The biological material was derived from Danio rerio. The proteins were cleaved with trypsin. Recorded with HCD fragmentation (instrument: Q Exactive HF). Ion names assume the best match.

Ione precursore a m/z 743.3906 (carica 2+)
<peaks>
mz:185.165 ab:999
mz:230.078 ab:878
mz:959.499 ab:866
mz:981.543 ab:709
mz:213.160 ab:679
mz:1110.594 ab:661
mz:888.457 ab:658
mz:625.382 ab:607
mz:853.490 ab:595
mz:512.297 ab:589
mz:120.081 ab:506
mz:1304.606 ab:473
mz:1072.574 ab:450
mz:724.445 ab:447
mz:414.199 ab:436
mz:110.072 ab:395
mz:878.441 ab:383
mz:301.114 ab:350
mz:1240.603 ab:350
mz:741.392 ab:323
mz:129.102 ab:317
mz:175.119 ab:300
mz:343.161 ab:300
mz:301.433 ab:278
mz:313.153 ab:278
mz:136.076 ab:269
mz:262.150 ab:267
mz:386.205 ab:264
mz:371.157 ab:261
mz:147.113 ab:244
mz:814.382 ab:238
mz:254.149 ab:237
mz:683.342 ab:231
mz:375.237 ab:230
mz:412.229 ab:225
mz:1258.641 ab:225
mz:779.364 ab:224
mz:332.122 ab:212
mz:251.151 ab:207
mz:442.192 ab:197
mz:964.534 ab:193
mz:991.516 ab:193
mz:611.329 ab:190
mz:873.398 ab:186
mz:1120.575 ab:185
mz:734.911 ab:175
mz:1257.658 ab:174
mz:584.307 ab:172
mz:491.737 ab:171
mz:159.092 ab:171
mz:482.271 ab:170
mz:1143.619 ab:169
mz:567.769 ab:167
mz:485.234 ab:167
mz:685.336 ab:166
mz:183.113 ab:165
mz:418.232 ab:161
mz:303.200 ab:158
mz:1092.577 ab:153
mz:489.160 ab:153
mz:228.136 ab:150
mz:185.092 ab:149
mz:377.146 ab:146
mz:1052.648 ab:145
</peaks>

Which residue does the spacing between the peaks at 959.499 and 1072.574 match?
Spacing 113.075 -> leucine or isoleucine (L/I), residue mass 113.084.

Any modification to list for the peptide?
No reportable modification.

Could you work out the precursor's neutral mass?
By the relation M = (m/z − 1.00728) × 2, M is 1484.767 Da.

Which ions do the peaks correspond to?
y1 +K 147.11
y3 +HQ 412.23
y6 +SLE 741.39
y7 +F 888.46
y8 +A 959.50
y9 +L 1072.57
y10 +A 1143.62
y11 +D 1258.64
b3 +GGI 228.14
b4 +D 343.16
b5 +A 414.20
y1-H2O 129.10
a5 386.21
imm H 110.07
imm F 120.08

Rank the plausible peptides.
GGIDALAFSLEHQK, near certain

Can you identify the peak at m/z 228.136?
The ion b3 gives the peak at m/z 228.136; it corresponds to the first 3 residues (GGI), charge 1+.

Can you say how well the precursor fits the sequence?
The theoretical m/z is 743.3884, which gives an error of +2.9 ppm.